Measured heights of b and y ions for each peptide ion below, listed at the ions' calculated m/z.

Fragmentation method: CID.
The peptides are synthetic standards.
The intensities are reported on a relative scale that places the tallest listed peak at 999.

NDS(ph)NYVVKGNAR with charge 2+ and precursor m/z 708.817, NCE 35
#1 230.077|20 b2
#2 246.156|30 y2
#3 360.199|30 y3
#4 397.076|10 b3
#5 417.220|300 y4
#6 453.761|10 y8++
#7 511.118|320 b4
#8 545.315|999 y5
#9 586.243|20 b10++
#10 594.282|340 y10++
#11 644.384|280 y6
#12 651.796|579 y11++
#13 674.182|50 b5
#14 743.452|140 y7
#15 872.319|20 b7
#16 906.516|60 y8
#17 1000.414|10 b8
#18 1020.559|110 y9
#19 1057.435|20 b9
#20 1171.478|20 b10

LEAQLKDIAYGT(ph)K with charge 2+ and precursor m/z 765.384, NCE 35
#1 243.134|100 b2
#2 314.171|60 b3
#3 328.127|30 y2
#4 342.208|40 b6++
#5 366.670|20 y6++
#6 385.148|60 y3
#7 424.184|60 y7++
#8 442.230|170 b4
#9 456.263|40 b8++
#10 488.231|60 y8++
#11 491.782|30 b9++
#12 544.773|60 y9++
#13 548.212|180 y4
#14 555.314|210 b5
#15 573.314|100 b10++
#16 608.802|100 y10++
#17 619.249|270 y5
#18 644.321|999 y11++
#19 683.409|190 b6
#20 692.331|40 b12++
#21 708.842|190 y12++
#22 732.333|589 y6
#23 798.436|220 b7
#24 847.360|230 y7
#25 911.520|170 b8
#26 975.455|180 y8
#27 982.557|240 b9
#28 1088.539|140 y9
#29 1145.620|210 b10
#30 1202.642|100 b11
#31 1287.634|60 y11
#32 1383.656|60 b12

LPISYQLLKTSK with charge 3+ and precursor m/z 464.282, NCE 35
#1 211.144|138 b2
#2 335.193|34 y3
#3 490.792|103 y8++
#4 534.308|517 y9++
#5 576.372|69 y5
#6 590.850|965 y10++
#7 639.377|999 y11++
#8 689.456|34 y6
#9 702.382|34 b6

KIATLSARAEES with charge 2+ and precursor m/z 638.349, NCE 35
#1 364.135|500 y3
#2 435.172|999 y4
#3 517.759|111 y10++
#4 521.306|111 b10++
#5 527.355|500 b5
#6 585.828|166 b11++
#7 749.342|222 y7
#8 862.427|55 y8
#9 963.474|111 y9
#10 1034.511|278 y10
#11 1147.595|111 y11

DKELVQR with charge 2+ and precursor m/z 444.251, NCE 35
#1 175.119|130 y1
#2 243.632|30 b4++
#3 244.129|190 b2
#4 258.169|50 y4++
#5 303.178|170 y2
#6 322.690|30 y5++
#7 357.195|90 b6++
#8 373.172|210 b3
#9 386.737|689 y6++
#10 402.246|270 y3
#11 486.256|80 b4
#12 515.330|559 y4
#13 585.324|80 b5
#14 644.373|999 y5
#15 713.383|160 b6

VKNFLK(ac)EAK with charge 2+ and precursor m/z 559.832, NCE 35
#1 218.150|90 y2
#2 228.171|110 b2
#3 301.687|180 b5++
#4 342.214|50 b3
#5 347.193|40 y3
#6 486.779|10 b8++
#7 489.282|30 b4
#8 510.298|260 y8++
#9 517.298|110 y4
#10 602.366|40 b5
#11 630.382|110 y5
#12 772.472|70 b6
#13 777.451|210 y6
#14 891.493|999 y7
#15 901.514|210 b7
#16 972.551|90 b8

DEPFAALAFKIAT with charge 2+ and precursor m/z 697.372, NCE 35
#1 304.187|10 y3
#2 432.282|80 y4
#3 489.198|10 b4
#4 545.782|50 b10++
#5 560.235|70 b5
#6 575.337|230 y11++
#7 579.350|140 y5
#8 602.324|210 b11++
#9 631.272|130 b6
#10 637.843|999 b12++
#11 639.858|40 y12++
#12 650.387|130 y6
#13 744.356|140 b7
#14 763.471|80 y7
#15 815.393|170 b8
#16 834.508|60 y8
#17 905.545|30 y9
#18 962.462|140 b9
#19 1090.557|110 b10
#20 1149.667|20 y11
#21 1203.641|320 b11
#22 1274.678|60 b12

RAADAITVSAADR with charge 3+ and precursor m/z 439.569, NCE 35
#1 175.119|188 y1
#2 207.608|12 b4++
#3 216.614|59 y4++
#4 228.146|35 b2
#5 243.127|47 b5++
#6 260.130|82 y5++
#7 290.146|141 y2
#8 299.183|94 b3
#9 309.664|223 y6++
#10 350.193|353 b7++
#11 360.188|329 y7++
#12 361.183|717 y3
#13 399.727|458 b8++
#14 414.210|212 b4
#15 416.730|176 y8++
#16 432.220|353 y4
#17 443.243|12 b9++
#18 452.248|59 y9++
#19 478.762|353 b10++
#20 485.247|247 b5
#21 509.762|82 y10++
#22 514.280|282 b11++
#23 519.252|999 y5
#24 545.280|294 y11++
#25 571.794|106 b12++
#26 580.799|94 y12++
#27 598.331|270 b6
#28 618.321|223 y6
#29 699.378|200 b7
#30 719.368|118 y7
#31 798.447|47 b8

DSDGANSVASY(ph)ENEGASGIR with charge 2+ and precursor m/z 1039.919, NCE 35
#1 345.224|40 y3
#2 432.257|100 y4
#3 446.152|20 b5
#4 503.294|20 y5
#5 560.195|290 b6
#6 588.240|10 y10++
#7 647.227|60 b7
#8 667.275|40 y12++
#9 689.358|100 y7
#10 746.295|170 b8
#11 760.325|20 y14++
#12 803.401|220 y8
#13 817.332|120 b9
#14 852.865|60 y16++
#15 881.376|80 y17++
#16 904.364|80 b10
#17 932.443|230 y9
#18 982.405|100 y19++
#19 1147.394|50 b11
#20 1175.473|180 y10
#21 1262.505|559 y11
#22 1276.437|90 b12
#23 1333.542|999 y12
#24 1390.479|60 b13
#25 1432.610|150 y13
#26 1519.522|210 b14
#27 1576.543|40 b15
#28 1633.685|50 y15
#29 1647.581|90 b16
#30 1734.613|40 b17
#31 1791.634|20 b18

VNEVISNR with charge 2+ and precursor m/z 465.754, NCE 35
#1 175.119|114 y1
#2 214.119|300 b2
#3 245.143|14 y4++
#4 289.162|100 y2
#5 343.161|385 b3
#6 359.198|43 y6++
#7 376.194|585 y3
#8 416.220|100 y7++
#9 442.230|500 b4
#10 489.278|999 y4
#11 555.314|228 b5
#12 588.346|485 y5
#13 642.346|43 b6
#14 717.389|500 y6
#15 756.389|29 b7
#16 831.432|57 y7

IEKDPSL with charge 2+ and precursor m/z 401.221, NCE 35
#1 132.102|90 y1
#2 219.134|30 y2
#3 243.134|400 b2
#4 243.632|40 b4++
#5 316.187|70 y3
#6 335.674|250 b6++
#7 344.679|160 y6++
#8 371.229|20 b3
#9 431.214|40 y4
#10 486.256|80 b4
#11 559.309|999 y5
#12 583.309|20 b5
#13 670.341|290 b6
#14 688.351|280 y6

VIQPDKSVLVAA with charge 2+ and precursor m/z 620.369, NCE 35
#1 213.160|20 b2
#2 260.160|40 y3
#3 341.218|430 b3
#4 373.245|30 y4
#5 434.250|20 b8++
#6 450.263|220 y9++
#7 472.313|20 y5
#8 490.792|100 b9++
#9 514.293|20 y10++
#10 540.327|999 b10++
#11 553.298|80 b5
#12 559.345|20 y6
#13 570.835|20 y11++
#14 575.845|749 b11++
#15 681.393|10 b6
#16 687.440|30 y7
#17 802.467|20 y8
#18 867.493|80 b8
#19 899.520|729 y9
#20 980.578|190 b9
#21 1079.646|190 b10

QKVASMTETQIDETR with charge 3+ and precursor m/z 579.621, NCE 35
#1 276.167|143 y2
#2 317.164|57 y5++
#3 356.229|29 b3
#4 381.193|57 y6++
#5 405.209|143 y3
#6 427.266|29 b4
#7 431.717|257 y7++
#8 438.218|171 b8++
#9 488.742|200 b9++
#10 496.238|57 y8++
#11 514.298|29 b5
#12 520.236|999 y4
#13 546.762|171 y9++
#14 552.771|714 b10++
#15 609.313|228 b11++
#16 633.320|913 y5
#17 645.339|57 b6
#18 655.798|57 y11++
#19 666.827|171 b12++
#20 731.348|257 b13++
#21 740.851|57 y13++
#22 746.387|86 b7
#23 761.379|457 y6
#24 781.872|57 b14++
#25 862.427|228 y7
#26 875.429|143 b8
#27 976.477|57 b9
#28 991.469|57 y8
#29 1104.535|29 b10